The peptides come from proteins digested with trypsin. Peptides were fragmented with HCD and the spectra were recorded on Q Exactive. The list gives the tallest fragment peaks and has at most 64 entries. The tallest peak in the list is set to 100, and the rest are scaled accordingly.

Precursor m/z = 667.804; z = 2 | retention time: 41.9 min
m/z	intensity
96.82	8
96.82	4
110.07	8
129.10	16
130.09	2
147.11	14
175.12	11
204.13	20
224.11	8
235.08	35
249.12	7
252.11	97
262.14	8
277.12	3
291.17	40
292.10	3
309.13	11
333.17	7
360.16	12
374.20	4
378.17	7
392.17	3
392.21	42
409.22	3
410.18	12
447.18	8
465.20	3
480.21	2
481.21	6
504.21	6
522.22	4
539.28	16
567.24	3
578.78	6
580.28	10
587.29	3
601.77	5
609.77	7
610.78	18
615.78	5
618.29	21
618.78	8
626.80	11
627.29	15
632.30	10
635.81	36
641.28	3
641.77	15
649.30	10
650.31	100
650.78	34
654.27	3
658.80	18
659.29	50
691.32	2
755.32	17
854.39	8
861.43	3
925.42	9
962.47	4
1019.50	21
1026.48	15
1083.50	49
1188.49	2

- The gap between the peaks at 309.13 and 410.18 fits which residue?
  Delta = 101.05; match: threonine (T) (residue mass 101.05).

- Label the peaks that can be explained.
  110.07: imm H; 129.10: y1-H2O; 130.09: y1-NH3; 147.11: y1; 224.11: a2; 235.08: b2-NH3; 252.11: b2; 262.14: y2; 292.10: b3-NH3; 309.13: b3; 333.17: y3; 378.17: y7^2; 392.17: b4-H2O; 410.18: b4; 480.21: y4; 481.21: b5; 567.24: y5; 578.78: y12-CH4SO^2; 580.28: b6; 601.77: y12-H2O^2; 610.78: y12^2; 635.81: precursor-CH4SO^2; 654.27: y6; 658.80: precursor-H2O^2; 659.29: precursor-NH3^2; 691.32: y7-CH4SO; 755.32: y7; 854.39: y8; 861.43: y9-CH4SO; 925.42: y9; 1019.50: y11-CH4SO; 1026.48: y10; 1083.50: y11; 1188.49: b12

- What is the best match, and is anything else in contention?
  - NHGTAVTSSM[+15.9949]ADK [0.99]

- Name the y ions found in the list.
  y1, y2, y3, y4, y5, y6, y7, y8, y9, y10, y11 and y12.

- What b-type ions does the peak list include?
  b2, b3, b4, b5, b6 and b12.

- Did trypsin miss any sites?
  No missed cleavages.